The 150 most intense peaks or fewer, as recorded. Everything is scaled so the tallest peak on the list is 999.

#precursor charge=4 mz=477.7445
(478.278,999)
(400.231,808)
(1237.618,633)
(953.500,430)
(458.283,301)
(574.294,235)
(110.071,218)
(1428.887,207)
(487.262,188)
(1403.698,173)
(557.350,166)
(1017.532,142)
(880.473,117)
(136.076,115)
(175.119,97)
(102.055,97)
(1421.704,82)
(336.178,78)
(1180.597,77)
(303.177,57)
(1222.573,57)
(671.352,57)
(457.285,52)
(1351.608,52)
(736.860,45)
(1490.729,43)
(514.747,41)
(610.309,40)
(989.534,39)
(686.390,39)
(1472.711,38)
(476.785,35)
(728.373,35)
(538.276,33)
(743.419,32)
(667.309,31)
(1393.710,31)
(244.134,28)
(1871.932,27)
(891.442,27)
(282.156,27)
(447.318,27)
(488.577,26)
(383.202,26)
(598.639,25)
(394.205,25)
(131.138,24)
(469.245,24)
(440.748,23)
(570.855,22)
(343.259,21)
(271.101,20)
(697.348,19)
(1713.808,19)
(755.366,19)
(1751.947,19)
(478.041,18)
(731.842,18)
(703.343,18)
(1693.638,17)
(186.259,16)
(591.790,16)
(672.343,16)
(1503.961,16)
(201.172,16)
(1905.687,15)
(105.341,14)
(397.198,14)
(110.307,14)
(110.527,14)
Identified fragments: 175.119 -> y1; 303.177 -> y2; 400.231 -> y3; 487.262 -> y4; 244.134 -> y4^2+; 574.294 -> y5; 671.352 -> y6; 336.178 -> y6^2+; 728.373 -> y7; 891.442 -> y8; 514.747 -> y9^2+; 1222.573 -> y11; 1351.608 -> y12; 343.259 -> b1; 458.283 -> b2; 557.350 -> b3; 686.390 -> b4; 743.419 -> b5; 880.473 -> b6; 1017.532 -> b7; 1180.597 -> b8; 394.205 -> b8^3+; 1237.618 -> b9; 1421.704 -> b11; 383.202 -> y3-NH3; 667.309 -> y12-H2O^2+; 610.309 -> b9-H2O^2+; 1403.698 -> b11-H2O; 1490.729 -> b12-H2O; 989.534 -> a7; 1393.710 -> a11; 102.055 -> immonium E; 110.071 -> immonium H; 136.076 -> immonium Y; 131.138 -> tag reporter
Likeliest peptide: (tmt)-IDVEGHHYGPSSPQR
Confidence: secure
Modified residues: a TMT 6/10/11-plex tag on the N-terminus; Calculated mass: 1906.9489 Da; Error: +0.0 ppm; Source protein: Glycerophosphocholine cholinephosphodiesterase ENPP6 (Enpp6, Q8BGN3); Position in protein: 192-206; Species: Mus musculus; Measured neutral mass: 1906.949 Da

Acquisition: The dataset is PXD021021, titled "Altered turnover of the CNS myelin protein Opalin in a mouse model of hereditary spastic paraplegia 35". Sample species: Mus musculus. The study asks how loss of fatty acid 2-hydroxylase (FA2H), the cause of spastic paraplegia 35, changes the protein make-up of central nervous system myelin. Brain myelin from wild-type and FA2H knockout mice aged 6, 13 and 17 months was compared by TMT-labelled quantitative proteomics. Experimental condition: material: brain myelin; mixed conditions: wild type and FA2H knockout at 6, 13 and 17 months. Proteins were subjected to digestion with trypsin. MS/MS acquired on LTQ Orbitrap Velos. Fragment peaks have been charge-reduced to 1+ wherever their charge could be determined.